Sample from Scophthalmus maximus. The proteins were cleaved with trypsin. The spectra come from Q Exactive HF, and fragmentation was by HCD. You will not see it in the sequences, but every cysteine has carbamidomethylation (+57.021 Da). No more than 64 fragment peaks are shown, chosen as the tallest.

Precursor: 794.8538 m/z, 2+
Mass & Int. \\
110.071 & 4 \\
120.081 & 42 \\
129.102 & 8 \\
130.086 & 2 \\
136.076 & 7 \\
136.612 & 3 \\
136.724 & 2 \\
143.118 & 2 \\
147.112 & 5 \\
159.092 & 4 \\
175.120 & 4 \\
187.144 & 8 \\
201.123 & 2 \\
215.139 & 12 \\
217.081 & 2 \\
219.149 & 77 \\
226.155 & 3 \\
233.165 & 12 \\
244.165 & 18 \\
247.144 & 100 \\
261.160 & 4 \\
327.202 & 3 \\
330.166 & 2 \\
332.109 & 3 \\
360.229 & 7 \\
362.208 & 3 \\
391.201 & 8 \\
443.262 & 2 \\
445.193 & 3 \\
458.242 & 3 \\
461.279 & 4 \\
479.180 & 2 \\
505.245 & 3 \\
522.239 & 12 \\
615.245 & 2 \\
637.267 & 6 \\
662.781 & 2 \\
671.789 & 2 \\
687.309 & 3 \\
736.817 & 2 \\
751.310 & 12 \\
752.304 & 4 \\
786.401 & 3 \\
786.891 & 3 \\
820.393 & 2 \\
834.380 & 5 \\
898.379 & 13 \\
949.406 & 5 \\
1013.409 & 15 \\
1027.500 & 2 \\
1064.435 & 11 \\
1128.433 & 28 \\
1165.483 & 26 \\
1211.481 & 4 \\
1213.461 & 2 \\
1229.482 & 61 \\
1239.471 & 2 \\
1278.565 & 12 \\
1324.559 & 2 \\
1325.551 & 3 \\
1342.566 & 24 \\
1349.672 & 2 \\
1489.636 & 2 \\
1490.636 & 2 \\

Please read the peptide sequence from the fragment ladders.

The 2+ precursor at m/z 794.8538 corresponds to a neutral mass of 1587.693 Da.

y-ion ladder, read starting at the C-terminus, from H2O plus a proton (19.018):
y1 147.112: +128.094 = K
y2 244.165: +97.053 = P
y3 391.201: +147.036 = M(+15.99)
y4 522.239: +131.038 = M
y5 637.267: +115.028 = D
y6 751.310: +114.043 = N
y7 898.379: +147.069 = F
y8 1013.409: +115.030 = D
y9 1128.433: +115.024 = D
y10 1229.482: +101.049 = T
y11 1342.566: +113.084 = L/I
y12 1489.636: +147.070 = F
The gap from the last y ion to the whole peptide (MH+) is 99.06, which corresponds to V

b ladder (N-terminus first), start = proton (1.007):
b2 247.144: +246.137 = a gap consistent with F + V
b3 360.229: +113.085 = L/I
b4 461.279: +101.050 = T

For the matched peptide, VFITDDFNDMM[+15.9949]PK, the calculated mass is 1587.695 Da. The ladders do not distinguish L from I.

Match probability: 0.95
Interpreted peaks:
Imm-F	120.08
y1-18	129.10
y1-17	130.09
y1	147.11
int. IT-28	187.14
int. IT	215.14
int. TD	217.08
a2	219.15
y2-18	226.16
int. FI-28	233.17
y2	244.17
b2	247.14
int. FI	261.16
y3-64	327.20
int. ITD	330.17
int. TDD	332.11
b3	360.23
int. FIT	362.21
y3	391.20
b4-18	443.26
int. ITDD	445.19
y4-64	458.24
b4	461.28
int. TDDF	479.18
y4	522.24
y10^2+	615.25
y5	637.27
y11-18^2+	662.78
y11^2+	671.79
y6-64	687.31
y6	751.31
b7-18	820.39
y7-64	834.38
y7	898.38
y8-64	949.41
y8	1013.41
y9-64	1064.44
y9	1128.43
y10-64	1165.48
y10-18	1211.48
y10	1229.48
y11-64	1278.57
y11-18	1324.56
y11-17	1325.55
y11	1342.57
y12	1489.64
y12 M+1	1490.64